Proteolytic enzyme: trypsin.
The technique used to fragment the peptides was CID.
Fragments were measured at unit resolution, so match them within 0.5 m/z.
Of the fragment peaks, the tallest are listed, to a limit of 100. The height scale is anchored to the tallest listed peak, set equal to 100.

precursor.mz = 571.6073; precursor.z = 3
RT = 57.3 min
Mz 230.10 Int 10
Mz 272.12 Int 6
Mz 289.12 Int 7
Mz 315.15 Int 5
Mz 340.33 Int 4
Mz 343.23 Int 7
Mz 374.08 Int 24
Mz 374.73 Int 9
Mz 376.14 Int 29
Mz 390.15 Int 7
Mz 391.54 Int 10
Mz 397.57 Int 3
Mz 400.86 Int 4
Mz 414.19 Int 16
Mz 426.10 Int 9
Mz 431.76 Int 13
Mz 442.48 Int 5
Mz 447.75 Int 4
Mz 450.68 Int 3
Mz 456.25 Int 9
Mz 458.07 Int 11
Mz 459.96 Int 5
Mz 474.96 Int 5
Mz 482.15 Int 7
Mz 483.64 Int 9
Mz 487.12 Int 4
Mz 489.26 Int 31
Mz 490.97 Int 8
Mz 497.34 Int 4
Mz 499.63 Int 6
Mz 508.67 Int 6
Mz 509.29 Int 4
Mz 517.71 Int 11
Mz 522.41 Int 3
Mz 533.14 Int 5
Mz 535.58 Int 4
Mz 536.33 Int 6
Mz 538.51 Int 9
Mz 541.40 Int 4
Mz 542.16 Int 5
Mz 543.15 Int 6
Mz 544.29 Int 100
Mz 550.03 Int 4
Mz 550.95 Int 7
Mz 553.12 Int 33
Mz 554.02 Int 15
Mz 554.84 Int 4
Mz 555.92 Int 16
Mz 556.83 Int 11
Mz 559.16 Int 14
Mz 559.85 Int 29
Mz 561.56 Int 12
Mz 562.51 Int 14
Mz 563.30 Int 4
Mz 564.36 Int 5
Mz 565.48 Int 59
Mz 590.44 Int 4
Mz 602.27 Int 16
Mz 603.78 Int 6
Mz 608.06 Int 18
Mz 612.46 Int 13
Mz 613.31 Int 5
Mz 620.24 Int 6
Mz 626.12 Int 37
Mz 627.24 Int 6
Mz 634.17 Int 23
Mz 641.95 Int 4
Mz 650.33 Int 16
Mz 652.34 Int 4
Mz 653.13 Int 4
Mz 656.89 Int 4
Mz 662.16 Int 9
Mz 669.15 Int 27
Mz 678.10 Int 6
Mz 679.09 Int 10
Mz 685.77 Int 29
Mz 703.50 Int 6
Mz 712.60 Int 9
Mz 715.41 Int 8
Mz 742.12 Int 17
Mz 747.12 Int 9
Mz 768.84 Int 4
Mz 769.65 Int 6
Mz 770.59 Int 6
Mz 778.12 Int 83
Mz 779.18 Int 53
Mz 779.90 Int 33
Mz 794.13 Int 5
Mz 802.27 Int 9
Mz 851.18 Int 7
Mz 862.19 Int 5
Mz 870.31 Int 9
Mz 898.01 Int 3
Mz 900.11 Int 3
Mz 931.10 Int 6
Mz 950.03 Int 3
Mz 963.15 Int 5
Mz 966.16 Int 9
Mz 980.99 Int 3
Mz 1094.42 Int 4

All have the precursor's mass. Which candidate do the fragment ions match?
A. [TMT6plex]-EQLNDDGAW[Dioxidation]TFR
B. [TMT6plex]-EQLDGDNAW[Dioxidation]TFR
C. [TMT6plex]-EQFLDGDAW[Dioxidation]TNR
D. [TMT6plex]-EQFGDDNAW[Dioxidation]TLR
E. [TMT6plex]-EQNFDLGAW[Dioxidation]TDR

Candidate C. Ion types: b and y; matched: 7 for A, 8 for B, 17 for C, 4 for D and 8 for E.

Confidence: 0.90
Interpreted peaks: 289.12 -> y2; 390.15 -> y3; 426.10 -> y7++; 483.64 -> y8++; 517.71 -> b7++; 544.29 -> b8-H2O++; 553.12 -> b8++; 565.48 -> parent-H2O+++; 608.06 -> y4; 634.17 -> b3; 662.16 -> b9++ or y5-NH3; 679.09 -> y5